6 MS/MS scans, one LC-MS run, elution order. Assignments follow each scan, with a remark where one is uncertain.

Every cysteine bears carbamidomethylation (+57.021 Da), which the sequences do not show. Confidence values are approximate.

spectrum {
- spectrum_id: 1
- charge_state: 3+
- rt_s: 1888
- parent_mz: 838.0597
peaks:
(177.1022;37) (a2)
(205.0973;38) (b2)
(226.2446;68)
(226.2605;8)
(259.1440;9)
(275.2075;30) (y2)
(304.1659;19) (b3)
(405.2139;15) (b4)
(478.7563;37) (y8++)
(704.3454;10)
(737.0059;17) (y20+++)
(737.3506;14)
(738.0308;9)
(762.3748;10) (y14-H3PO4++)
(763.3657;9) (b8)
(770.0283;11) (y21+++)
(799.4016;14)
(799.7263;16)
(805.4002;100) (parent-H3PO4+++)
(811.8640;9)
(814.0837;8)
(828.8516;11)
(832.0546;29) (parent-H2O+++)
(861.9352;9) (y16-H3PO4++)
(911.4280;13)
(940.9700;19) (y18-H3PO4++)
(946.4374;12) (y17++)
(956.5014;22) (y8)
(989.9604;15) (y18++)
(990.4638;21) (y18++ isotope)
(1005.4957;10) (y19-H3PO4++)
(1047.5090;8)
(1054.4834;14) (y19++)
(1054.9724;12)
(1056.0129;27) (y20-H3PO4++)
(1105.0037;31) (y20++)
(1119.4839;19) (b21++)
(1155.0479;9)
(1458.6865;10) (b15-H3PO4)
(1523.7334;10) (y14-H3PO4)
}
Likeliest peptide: GFVTESAAKPEGTNS(ph)PPEKDDKK
How sure: 80%
Runners-up: GFVTESAAKPEGT(ph)NSPPEKDDKK, probability 10%
Too few site-determining ions to place the modification firmly.
Observed mass: 2511.157 Da

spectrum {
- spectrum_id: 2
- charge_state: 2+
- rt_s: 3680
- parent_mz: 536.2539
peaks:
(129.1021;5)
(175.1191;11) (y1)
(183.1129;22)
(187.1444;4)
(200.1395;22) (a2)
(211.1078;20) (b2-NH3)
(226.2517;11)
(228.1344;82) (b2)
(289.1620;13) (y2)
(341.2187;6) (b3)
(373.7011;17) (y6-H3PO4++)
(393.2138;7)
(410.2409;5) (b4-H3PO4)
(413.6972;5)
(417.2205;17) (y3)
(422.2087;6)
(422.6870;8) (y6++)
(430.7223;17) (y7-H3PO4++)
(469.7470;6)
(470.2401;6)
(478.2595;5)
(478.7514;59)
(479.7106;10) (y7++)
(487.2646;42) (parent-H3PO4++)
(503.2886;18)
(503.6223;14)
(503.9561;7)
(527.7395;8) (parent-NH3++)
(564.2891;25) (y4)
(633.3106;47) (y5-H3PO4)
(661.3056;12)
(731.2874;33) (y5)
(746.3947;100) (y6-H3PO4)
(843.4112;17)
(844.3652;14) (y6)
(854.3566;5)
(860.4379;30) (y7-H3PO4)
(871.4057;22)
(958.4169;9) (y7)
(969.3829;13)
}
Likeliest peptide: LNLS(ph)FQNR
How sure: 99%
Theoretical neutral mass: 1070.4910 Da; Explained intensity: 69%; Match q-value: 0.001; Observed mass: 1070.493 Da; Order not shown by the fragments: none

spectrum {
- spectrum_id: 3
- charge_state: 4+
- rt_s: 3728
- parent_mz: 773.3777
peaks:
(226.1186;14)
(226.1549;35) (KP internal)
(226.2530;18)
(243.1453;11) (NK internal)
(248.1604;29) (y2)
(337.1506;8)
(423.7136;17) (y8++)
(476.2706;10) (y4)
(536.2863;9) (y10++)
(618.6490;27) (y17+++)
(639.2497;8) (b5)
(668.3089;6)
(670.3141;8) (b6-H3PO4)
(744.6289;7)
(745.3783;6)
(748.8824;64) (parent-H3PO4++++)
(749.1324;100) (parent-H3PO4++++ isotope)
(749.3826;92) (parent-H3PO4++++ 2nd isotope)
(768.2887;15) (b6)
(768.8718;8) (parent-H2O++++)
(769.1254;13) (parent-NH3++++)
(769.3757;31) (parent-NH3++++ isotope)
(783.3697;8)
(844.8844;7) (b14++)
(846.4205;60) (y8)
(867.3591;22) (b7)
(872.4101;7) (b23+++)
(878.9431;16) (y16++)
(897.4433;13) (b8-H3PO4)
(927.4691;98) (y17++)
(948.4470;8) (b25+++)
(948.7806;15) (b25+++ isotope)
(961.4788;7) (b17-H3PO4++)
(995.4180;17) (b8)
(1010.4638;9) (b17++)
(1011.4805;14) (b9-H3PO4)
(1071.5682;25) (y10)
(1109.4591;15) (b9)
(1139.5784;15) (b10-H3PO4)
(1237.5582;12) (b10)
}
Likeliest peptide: SRLS(ph)DEVQNKPPEQVTMPKPGTDVETK
How sure: 60%
Runners-up: S(ph)RLSDEVQNKPPEQVTMPKPGTDVETK, probability 30%
Too few site-determining ions to place the modification firmly.
Observed mass: 3089.482 Da

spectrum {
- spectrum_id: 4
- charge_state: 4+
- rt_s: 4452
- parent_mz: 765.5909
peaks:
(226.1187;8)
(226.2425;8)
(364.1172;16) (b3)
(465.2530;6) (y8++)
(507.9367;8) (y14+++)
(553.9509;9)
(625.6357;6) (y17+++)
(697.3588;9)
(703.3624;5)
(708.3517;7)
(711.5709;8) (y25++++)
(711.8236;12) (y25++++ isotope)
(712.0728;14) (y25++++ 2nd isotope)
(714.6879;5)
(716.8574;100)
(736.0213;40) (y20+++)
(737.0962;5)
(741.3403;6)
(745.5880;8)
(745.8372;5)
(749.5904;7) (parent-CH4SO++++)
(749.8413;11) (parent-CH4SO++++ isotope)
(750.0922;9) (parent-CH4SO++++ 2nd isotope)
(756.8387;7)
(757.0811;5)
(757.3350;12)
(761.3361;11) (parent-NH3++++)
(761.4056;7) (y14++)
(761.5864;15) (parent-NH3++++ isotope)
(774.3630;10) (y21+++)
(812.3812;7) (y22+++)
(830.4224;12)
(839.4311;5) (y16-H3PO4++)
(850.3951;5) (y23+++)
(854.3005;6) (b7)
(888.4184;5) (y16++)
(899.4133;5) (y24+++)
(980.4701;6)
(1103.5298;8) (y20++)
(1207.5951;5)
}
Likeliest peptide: TDM(ox)FNNDPSFVSS(ph)PHSTGIPGSM(ox)RPLR
How sure: 70%
Runners-up: TDM(ox)FNNDPSFVS(ph)SPHSTGIPGSM(ox)RPLR, probability 20%; something else, probability 10%
Too few site-determining ions to place the modification firmly.
Observed mass: 3058.334 Da

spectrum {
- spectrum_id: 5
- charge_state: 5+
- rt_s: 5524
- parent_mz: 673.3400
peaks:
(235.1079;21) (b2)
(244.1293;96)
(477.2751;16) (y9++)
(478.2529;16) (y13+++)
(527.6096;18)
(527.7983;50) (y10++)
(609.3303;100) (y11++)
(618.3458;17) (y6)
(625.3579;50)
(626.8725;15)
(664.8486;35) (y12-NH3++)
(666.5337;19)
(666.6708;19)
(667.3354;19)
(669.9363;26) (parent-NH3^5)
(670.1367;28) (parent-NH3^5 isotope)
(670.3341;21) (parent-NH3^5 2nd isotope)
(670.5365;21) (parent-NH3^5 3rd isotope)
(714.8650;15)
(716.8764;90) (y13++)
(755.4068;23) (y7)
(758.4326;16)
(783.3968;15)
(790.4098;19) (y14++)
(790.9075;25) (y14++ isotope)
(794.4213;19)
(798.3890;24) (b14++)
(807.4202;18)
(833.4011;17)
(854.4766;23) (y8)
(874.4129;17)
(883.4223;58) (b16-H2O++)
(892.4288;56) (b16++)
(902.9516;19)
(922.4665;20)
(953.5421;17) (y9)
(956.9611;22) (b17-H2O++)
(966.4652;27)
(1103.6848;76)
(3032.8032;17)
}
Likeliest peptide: FSVNGKPIYHFM(ox)GTSTFSQYTVVHDVSVAK
How sure: 90%
Theoretical neutral mass: 3361.6441 Da; Explained intensity: 58%; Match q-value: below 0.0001; Observed mass: 3361.664 Da; Order not shown by the fragments: F1-S2, V3-T14, S15-T16, S18-Q19, D25-K30

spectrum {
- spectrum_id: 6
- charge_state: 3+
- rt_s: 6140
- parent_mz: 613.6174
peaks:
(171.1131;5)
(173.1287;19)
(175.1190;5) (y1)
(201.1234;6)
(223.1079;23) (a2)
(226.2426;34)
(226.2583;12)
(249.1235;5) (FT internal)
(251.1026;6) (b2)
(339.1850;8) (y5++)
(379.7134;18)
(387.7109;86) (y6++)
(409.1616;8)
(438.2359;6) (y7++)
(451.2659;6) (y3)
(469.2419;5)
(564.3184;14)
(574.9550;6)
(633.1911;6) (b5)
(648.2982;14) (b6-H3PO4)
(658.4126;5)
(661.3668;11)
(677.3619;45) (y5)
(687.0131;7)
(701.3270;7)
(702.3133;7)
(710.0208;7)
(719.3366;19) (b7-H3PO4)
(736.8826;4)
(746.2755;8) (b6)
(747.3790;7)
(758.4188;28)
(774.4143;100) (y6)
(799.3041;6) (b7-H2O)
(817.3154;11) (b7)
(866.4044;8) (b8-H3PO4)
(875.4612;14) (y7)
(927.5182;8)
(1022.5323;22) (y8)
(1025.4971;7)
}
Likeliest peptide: SYS(ph)TNLAFTPPEYLR
How sure: 65%
Runners-up: SYST(ph)NLAFTPPEYLR, probability 25%; S(ph)YSTNLAFTPPEYLR, probability 10%
Too few site-determining ions to place the modification firmly.
Observed mass: 1837.830 Da

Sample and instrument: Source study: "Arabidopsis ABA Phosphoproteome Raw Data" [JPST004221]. The sample comes from Arabidopsis thaliana. Experimental condition: strain: Col-0; genotype: wild type; material: shoot; treatment: abscisic acid (ABA); dose: 50 µM; time: 90 min; extract: phosphopeptide enrichment (HAMMOC). The protein sample was treated with trypsin for digestion. Fragmentation: HCD; instrument: Q Exactive.